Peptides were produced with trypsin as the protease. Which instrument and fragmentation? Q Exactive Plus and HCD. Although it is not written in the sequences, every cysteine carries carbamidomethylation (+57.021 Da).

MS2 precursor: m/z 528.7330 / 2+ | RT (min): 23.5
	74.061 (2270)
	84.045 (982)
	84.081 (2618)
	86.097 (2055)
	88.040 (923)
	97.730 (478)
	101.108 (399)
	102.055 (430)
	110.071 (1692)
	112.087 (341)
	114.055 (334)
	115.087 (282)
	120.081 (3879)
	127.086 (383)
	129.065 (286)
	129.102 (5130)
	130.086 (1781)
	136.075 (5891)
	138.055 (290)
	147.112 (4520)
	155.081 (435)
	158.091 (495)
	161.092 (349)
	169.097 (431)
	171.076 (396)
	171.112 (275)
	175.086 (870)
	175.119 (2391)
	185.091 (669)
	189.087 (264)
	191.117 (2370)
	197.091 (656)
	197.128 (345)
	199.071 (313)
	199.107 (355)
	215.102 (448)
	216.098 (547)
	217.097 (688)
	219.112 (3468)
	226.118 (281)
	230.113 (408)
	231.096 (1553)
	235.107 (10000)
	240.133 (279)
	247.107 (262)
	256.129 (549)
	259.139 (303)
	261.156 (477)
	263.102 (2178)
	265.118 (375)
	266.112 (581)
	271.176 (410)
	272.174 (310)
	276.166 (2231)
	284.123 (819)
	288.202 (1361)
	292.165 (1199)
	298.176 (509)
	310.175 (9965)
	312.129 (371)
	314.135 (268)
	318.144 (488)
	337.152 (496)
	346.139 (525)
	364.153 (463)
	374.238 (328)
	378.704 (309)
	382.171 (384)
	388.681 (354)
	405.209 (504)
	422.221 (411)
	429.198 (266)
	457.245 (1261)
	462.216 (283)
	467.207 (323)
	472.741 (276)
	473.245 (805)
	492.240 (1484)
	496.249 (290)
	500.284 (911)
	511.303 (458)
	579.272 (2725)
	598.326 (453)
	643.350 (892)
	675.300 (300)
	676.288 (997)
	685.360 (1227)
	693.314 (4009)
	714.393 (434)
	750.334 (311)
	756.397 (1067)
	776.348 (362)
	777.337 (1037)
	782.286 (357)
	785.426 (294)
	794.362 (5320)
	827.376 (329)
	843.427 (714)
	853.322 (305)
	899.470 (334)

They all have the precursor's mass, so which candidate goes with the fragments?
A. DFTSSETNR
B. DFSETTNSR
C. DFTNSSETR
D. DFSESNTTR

(C)
b and y ions matched in the spectrum: 5 for A, 3 for B, 9 for C and 4 for D.

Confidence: very high, 99%
Ions assigned:
T immonium	74.061
E-H2O immonium	84.045
a1	88.040
E immonium	102.055
R-NH3 immonium	112.087
F immonium	120.081
y1-NH3	158.091
y1	175.119
a2	235.107
y2-NH3	259.139
b2	263.102
y2	276.166
b3-H2O	346.139
b3	364.153
y7-H2O++	388.681
y3	405.209
y8-H2O++	462.216
y4	492.240
y5	579.272
y6-H2O	675.300
y6-NH3	676.288
y6	693.314
y7-H2O	776.348
y7-NH3	777.337
y7	794.362